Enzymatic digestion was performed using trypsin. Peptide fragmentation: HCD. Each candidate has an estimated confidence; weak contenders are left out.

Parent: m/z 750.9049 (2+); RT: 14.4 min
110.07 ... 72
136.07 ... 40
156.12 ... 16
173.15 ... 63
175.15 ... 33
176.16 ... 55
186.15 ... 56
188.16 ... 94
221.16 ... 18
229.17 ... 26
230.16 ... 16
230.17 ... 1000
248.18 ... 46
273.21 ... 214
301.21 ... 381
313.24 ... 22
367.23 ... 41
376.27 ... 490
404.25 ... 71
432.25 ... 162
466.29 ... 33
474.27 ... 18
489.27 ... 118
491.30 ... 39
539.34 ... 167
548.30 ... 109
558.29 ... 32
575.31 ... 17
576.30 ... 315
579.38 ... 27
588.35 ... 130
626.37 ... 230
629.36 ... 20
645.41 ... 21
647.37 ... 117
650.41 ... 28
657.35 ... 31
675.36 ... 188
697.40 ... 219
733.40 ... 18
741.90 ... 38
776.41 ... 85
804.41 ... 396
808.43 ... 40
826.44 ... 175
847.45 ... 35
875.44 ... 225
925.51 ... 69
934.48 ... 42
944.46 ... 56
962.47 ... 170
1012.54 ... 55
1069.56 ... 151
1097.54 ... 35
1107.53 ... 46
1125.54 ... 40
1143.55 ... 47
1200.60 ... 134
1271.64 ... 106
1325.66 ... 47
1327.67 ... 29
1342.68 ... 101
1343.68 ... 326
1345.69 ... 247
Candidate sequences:
  [+229.1629]-AMGSVEASYK[+229.1629] (confidence 99%)
Precursor error: -7.1 ppm
Bond coverage: 9 of 9
Interpreted peaks: immonium Y 136.07 | tag ion 230.17 | a1 273.21 | b1 301.21 | y1 376.27 | a2 404.25 | b2 432.25 | b3 489.27 | y2 539.34 | a4 548.30 | b4-H2O 558.29 | b4 576.30 | y3 626.37 | a5 647.37 | b5-H2O 657.35 | b5 675.36 | y4 697.40 | prec-H2O 2+ 741.90 | a6 776.41 | b6 804.41 | y5-H2O 808.43 | y5 826.44 | a7 847.45 | b7 875.44 | y6 925.51 | a8 934.48 | b8-H2O 944.46 | b8 962.47 | y7 1012.54 | y8 1069.56 | a9 1097.54 | b9-H2O 1107.53 | b9 1125.54 | y9 1200.60